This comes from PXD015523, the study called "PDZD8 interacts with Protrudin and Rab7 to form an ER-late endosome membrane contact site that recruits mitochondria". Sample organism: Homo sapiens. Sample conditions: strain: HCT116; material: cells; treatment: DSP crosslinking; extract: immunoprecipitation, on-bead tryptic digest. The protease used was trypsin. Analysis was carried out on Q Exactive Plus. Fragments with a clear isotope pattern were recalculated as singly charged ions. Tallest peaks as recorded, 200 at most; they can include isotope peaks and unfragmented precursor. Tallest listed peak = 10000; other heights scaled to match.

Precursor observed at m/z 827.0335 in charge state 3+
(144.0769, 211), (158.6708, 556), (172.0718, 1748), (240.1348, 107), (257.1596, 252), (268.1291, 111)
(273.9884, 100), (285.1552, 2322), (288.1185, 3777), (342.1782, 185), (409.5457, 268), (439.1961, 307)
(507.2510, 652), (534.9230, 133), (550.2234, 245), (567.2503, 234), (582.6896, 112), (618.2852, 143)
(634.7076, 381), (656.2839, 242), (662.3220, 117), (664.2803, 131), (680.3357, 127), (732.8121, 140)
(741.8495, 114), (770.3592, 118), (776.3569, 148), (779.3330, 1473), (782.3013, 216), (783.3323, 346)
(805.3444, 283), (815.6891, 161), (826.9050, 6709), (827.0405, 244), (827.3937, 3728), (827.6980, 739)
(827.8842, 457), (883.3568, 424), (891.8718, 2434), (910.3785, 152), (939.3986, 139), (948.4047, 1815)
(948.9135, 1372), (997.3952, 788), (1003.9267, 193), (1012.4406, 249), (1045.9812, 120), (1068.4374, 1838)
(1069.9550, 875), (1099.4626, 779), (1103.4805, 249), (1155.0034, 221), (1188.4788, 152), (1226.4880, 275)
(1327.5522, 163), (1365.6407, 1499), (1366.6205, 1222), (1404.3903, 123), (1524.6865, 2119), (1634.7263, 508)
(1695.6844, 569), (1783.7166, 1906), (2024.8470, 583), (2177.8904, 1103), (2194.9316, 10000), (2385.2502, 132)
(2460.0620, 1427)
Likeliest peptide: NGLGNQLSSGSHTSAASQC(cam)DSASSR (confident, 99%)
PTMs: carbamidomethylation on C19
Monoisotopic mass: 2478.0790 Da
Precursor error: -0.1 ppm
Backbone bonds with an ion: 15 of 24
Organism: Homo sapiens
Measured neutral mass: 2478.079 Da
Residues the ladder does not order: N1-G2, S9-S11, S14-A15, C19-D20, S21-R25
Annotation: 144.08 a2; 172.07 b2; 257.16 a3; 268.13 b3-NH3; 285.16 b3; 342.18 b4; 439.20 b5-NH3; 507.25 y5; 567.25 b6-NH3; 618.29 b13-H2O++; 664.28 y13++; 680.34 b7-NH3; 732.81 y14++; 741.85 b16++; 776.36 b17-H2O++; 782.30 y7; 883.36 y18-NH3++; 891.87 y18++; 910.38 y8; 939.40 y19-H2O++; 948.40 y19++; 948.91 y19++ isotope; 997.40 y9; 1003.93 y20-NH3++; 1012.44 y20++; 1068.44 y10; 1226.49 y12; 1327.55 y13; 1695.68 y17; 2177.89 y22-NH3; 2194.93 y22